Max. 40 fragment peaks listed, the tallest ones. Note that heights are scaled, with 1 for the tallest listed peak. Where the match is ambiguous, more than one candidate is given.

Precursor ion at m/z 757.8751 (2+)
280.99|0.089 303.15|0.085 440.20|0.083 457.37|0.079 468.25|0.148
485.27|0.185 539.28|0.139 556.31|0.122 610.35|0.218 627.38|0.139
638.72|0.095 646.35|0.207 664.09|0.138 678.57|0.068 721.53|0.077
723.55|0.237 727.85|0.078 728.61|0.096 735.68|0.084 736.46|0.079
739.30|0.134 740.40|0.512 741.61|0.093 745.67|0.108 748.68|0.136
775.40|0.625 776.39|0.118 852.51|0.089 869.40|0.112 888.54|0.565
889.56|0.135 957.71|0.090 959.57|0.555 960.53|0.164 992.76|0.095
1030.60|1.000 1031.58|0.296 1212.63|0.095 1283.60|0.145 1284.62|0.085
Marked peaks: 303.15 y3, 646.35 y6, 775.40 y7, 888.54 y8, 959.57 y9, 1030.60 y10, 485.27 b5, 556.31 b6, 627.38 b7, 740.40 b8, 869.40 b9, 1212.63 b12, 1283.60 b13, 468.25 b5-NH3, 539.28 b6-NH3, 610.35 b7-NH3, 852.51 b9-NH3, 457.37 a5, 776.39 y7 isotope, 889.56 y8 isotope, 960.53 y9 isotope, 1031.58 y10 isotope, 1284.62 b13 isotope
Best candidate: AADNIAALEDDIAGR [0.99]
Chemical formula: C62H103N19O25; Matched intensity: 77%; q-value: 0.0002; Neutral mass: 1513.736 Da

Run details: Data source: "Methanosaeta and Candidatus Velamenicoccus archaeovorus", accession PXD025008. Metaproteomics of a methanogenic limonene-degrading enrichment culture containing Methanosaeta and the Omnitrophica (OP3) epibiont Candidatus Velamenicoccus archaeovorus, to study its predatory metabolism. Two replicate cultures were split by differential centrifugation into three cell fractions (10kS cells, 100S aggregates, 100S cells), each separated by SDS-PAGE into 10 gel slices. The sample: run type: fraction series; organism: Methanosaeta and Candidatus Velamenicoccus archaeovorus (enrichment culture); material: cells; medium: methanogenic medium with limonene as carbon source; extract: 10 000 S pellet (10kS cells); fraction: gel slice 01. Proteolytic enzyme: trypsin. MS/MS on LTQ Orbitrap Velos, fragmentation by CID. Expect fragment mass errors of up to 0.5 m/z.